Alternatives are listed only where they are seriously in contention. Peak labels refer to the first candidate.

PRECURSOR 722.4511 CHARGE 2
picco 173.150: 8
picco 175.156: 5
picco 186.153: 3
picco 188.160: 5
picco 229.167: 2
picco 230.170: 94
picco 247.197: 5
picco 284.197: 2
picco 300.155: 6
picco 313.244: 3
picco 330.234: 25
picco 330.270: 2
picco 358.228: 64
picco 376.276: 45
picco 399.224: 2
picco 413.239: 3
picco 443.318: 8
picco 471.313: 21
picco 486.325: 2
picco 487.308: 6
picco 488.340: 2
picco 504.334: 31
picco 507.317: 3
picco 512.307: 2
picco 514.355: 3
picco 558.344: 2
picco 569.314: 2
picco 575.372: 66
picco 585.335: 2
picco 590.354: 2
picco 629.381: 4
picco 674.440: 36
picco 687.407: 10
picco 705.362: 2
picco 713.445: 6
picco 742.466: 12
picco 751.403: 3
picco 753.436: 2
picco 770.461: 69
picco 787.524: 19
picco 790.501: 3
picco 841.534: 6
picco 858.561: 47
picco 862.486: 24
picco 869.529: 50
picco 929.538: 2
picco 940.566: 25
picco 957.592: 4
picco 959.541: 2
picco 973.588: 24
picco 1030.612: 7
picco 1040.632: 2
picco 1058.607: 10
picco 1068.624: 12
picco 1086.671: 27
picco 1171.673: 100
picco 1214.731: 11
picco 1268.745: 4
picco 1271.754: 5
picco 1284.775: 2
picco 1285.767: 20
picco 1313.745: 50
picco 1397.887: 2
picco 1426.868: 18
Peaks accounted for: {"y1 +K[+229.1629]": 376.276, "y2 +Q": 504.334, "y3 +A": 575.372, "y4 +V": 674.440, "y5 +L": 787.524, "y6 +A": 858.561, "y7 +D": 973.588, "y8 +L": 1086.671, "b1 +[+229.1629]-Q": 358.228, "b2 +L": 471.313, "b5 +DAL": 770.461, "b6 +V": 869.529, "b7 +A": 940.566, "b8 +Q": 1068.624, "y2-H2O": 486.325, "y2-NH3": 487.308, "y6-NH3": 841.534, "b3-NH3": 569.314, "b5-NH3": 753.436, "a1": 330.234, "a2": 443.318, "a3": 558.344, "a5": 742.466, "a8": 1040.632, "precursor-H2O²⁺": 713.445, "internal ALV": 284.197, "internal LDA": 300.155, "internal DALV": 399.224, "internal LDAL": 413.239, "whole tag": 230.170}
Sequence: [+229.1629]-QLDALVAQK[+229.1629] (confidence 99%)
PTMs: a TMT 6/10/11-plex tag on the N-terminus and a TMT 6/10/11-plex tag on K9 | Elemental formula: C59[13C]8H116N14[15N]2O18 | Monoisotopic mass: 1442.8863 Da | Explained intensity: 68% | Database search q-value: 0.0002 | Measured neutral mass: 1442.888 Da

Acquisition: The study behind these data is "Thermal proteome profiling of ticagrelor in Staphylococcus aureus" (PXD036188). organism=Staphylococcus aureus. Recorded for this sample: tmt mix: ticagrelor doses and temperatures (2D thermal proteome profiling). Protease used: trypsin. Run on Q Exactive.